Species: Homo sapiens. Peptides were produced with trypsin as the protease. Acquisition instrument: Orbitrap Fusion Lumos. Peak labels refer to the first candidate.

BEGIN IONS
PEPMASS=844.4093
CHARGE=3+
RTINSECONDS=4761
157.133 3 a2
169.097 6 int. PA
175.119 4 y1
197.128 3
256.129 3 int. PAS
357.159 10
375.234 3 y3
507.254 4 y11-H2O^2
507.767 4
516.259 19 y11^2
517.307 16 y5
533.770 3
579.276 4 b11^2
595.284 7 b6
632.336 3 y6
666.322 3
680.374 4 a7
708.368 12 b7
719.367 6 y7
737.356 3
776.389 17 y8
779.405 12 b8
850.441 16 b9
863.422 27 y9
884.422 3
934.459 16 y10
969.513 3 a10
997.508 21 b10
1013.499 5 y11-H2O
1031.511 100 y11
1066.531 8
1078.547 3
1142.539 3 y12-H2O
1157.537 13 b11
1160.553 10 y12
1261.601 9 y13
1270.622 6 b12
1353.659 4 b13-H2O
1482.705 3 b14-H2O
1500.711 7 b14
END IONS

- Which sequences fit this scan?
  LASGEHIAAFC(+57.02)LTEPASGSDAASIR (confident, 99%)